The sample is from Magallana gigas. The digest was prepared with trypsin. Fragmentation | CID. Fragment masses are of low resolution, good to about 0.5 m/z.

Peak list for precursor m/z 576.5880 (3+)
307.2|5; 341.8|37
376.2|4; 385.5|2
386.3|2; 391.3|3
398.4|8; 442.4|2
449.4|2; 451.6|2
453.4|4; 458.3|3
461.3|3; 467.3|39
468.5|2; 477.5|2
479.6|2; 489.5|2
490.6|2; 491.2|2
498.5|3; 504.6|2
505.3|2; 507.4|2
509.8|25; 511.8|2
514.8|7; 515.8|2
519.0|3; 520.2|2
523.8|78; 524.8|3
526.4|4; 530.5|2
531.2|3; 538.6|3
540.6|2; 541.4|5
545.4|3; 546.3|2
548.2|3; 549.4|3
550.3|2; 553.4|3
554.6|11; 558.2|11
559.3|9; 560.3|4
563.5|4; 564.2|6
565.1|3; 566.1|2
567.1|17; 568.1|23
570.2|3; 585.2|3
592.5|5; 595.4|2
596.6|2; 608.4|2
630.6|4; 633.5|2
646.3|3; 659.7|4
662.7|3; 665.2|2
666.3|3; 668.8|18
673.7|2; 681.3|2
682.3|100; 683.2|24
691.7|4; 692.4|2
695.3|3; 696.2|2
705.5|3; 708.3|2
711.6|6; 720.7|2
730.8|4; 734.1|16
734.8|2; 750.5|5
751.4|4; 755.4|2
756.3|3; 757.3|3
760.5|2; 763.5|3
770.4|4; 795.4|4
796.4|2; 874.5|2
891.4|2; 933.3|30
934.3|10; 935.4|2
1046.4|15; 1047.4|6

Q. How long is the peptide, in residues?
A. Peptide length = 15 residues.

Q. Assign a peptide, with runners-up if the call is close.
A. C[+57.0215]GSHLSGAYIPYDC[+57.0215]K (high, 99%)

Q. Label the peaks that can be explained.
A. y5 at 682.3, b10²⁺ at 523.8, b9²⁺ at 467.3, y5²⁺ at 341.8, b9 at 933.3, y5 13C at 683.2, y4-NH3 at 568.1, y4-H2O at 567.1, b10 at 1046.4, b9 13C at 934.3, b10 13C at 1047.4, y2 at 307.2, b8 at 770.4, y6 at 795.4, y4 at 585.2, y6 13C at 796.4

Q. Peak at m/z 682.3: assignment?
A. The peak at m/z 682.3 is assigned to y5, which represents the last 5 residues (PYDCK), charge 1+.